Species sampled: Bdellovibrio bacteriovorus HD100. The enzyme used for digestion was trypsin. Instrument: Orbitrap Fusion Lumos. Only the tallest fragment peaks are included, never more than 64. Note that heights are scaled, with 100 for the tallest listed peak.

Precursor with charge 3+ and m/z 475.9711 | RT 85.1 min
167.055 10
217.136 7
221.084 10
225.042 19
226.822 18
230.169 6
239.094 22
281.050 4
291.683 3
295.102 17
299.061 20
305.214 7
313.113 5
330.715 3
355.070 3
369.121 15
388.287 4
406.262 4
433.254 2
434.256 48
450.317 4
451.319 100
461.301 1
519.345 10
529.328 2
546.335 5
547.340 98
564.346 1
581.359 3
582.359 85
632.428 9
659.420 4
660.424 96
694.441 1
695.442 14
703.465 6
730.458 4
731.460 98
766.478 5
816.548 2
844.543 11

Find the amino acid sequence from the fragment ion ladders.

Precursor at m/z 475.9711 and 3+, hence neutral mass 1424.891 Da.

y fragments, read from the C-terminus, starting with one water and one proton (19.018):
y1 451.319: +432.301 = K(+304.21)
y2 582.359: +131.040 = M
y3 695.442: +113.083 = L/I
y4 766.478: +71.036 = A
What remains between the final y ion and the whole peptide (MH+)? 659.42 = a gap, left open

b series (read from the N-terminus; start 1.007, a proton):
b1 434.256: +433.249 = E with the terminal +304.21
b2 547.340: +113.084 = L/I
b3 660.424: +113.084 = L/I
b4 731.460: +71.036 = A
b5 844.543: +113.083 = L/I
Subtract the last b ion from the whole peptide (MH+, less water): 563.35 = a gap (could be K(+304.21) + M, in either order)

With a calculated mass of 1424.892 Da, (+304.21)-ELLALMK(+304.21) is the matched peptide. These steps cannot tell L from I.

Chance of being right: 99%
Labelled peaks: 451.319 = y1, 731.460 = b4, 547.340 = b2, 660.424 = b3, 582.359 = y2, 434.256 = b1, 695.442 = y3, 844.543 = b5, 519.345 = a2, 632.428 = a3, 305.214 = tag ion, 703.465 = a4, 766.478 = y4, 406.262 = a1, 291.683 = y2++, 816.548 = a5, 529.328 = b2-H2O, 564.346 = y2-H2O